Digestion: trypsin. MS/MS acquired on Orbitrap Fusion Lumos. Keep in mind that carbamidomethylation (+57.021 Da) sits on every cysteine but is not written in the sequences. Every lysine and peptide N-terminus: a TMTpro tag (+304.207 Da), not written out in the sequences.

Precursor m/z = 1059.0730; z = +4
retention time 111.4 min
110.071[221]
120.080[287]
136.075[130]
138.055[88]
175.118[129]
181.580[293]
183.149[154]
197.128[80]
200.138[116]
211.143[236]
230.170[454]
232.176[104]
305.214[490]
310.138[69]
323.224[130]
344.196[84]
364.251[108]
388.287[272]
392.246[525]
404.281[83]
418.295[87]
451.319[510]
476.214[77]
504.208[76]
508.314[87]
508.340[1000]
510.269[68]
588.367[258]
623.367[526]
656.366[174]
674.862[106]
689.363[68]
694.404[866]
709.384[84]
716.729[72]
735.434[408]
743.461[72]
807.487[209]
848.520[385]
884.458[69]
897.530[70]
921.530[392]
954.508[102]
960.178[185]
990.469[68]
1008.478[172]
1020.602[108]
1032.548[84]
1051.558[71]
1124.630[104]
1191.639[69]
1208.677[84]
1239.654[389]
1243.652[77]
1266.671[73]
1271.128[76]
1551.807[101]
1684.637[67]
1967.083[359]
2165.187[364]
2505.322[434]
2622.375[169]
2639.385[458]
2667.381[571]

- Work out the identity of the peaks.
  451.319 = y1 +K | 508.340 = y2 +G | 623.367 = y3 +D | 694.404 = y4 +A | 807.487 = y5 +I | 921.530 = y6 +N | 1020.602 = y7 +V | 1208.677 = y9 +ST | 392.246 = b1 +S | 588.367 = b3 +PV | 735.434 = b4 +F | 848.520 = b5 +L | 1124.630 = b7 +FE | 1239.654 = b8 +D | 1967.083 = b12 | 656.366 = b12+++ | 2165.187 = b14 +PT | 2505.322 = b17 +PEN | 960.178 = b20+++ +YPL | 364.251 = a1 | 183.149 = int. PL-CO | 197.128 = int. PV | 211.143 = int. PL | 344.196 = int. PVF | 504.208 = int. PENY | 110.071 = H immonium | 120.080 = F immonium | 136.075 = Y immonium | 305.214 = intact tag

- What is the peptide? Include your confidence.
  SPVFLFEDHTGKPTPENYPLFSTVNIADGK
ID confidence: very high

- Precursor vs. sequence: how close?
  The error is +0.3 ppm, given a calculated m/z of 1059.0727.